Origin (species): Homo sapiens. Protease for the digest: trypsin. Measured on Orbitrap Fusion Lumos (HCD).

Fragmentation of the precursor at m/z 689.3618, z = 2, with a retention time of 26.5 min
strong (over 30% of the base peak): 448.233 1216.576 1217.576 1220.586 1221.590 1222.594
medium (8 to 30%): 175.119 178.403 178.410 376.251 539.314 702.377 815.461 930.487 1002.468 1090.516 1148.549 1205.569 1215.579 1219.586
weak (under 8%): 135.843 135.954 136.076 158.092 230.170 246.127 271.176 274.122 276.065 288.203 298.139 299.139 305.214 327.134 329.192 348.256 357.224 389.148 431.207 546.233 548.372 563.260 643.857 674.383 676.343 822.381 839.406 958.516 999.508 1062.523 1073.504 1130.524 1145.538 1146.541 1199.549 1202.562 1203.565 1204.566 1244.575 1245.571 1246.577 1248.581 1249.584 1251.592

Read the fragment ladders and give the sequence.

From precursor m/z 689.3618 and charge 2+, the neutral mass comes to 1376.709 Da.

y fragments, read from the C-terminus, starting with one water and one proton (19.018):
y1 175.119: +156.101 = R
y2 288.203: +113.084 = L/I
y3 448.233: +160.030 = C(+57.02)
y4 563.260: +115.027 = D
y5 676.343: +113.083 = L/I
y6 839.406: +163.063 = Y
y7 1002.468: +163.062 = Y
From: last y ion; to: whole peptide (MH+); difference: 375.25 = A with the terminal +304.21

Stepping through the b ions from the N-terminus, beginning from a proton (1.007):
b1 376.251: +375.244 = A with the terminal +304.21
b2 539.314: +163.063 = Y
b3 702.377: +163.063 = Y
b4 815.461: +113.084 = L/I
b5 930.487: +115.026 = D
b6 1090.516: +160.029 = C(+57.02)
From the last b ion to the whole peptide (MH+ - H2O): 269.19 = tentatively L/I + R, order unknown

The peptide in the match is [TMTpro]-AYYIDC[Carbamidomethyl]IR, at 1376.708 Da by calculation. Note that the steps do not separate L from I.

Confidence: very strong
Peak annotations: 448.233 (y3), 930.487 (b5), 175.119 (y1), 702.377 (b3), 376.251 (b1), 539.314 (b2), 1002.468 (y7), 815.461 (b4), 1090.516 (b6), 348.256 (a1), 839.406 (y6), 563.260 (y4), 431.207 (y3-NH3), 546.233 (y4-NH3), 136.076 (imm. Y), 305.214 (tag ion), 288.203 (y2), 271.176 (y2-NH3), 676.343 (y5), 674.383 (a3), 158.092 (y1-NH3), 1062.523 (a6), 389.148 (internal-IDC[Carbamidomethyl]), 822.381 (y6-NH3)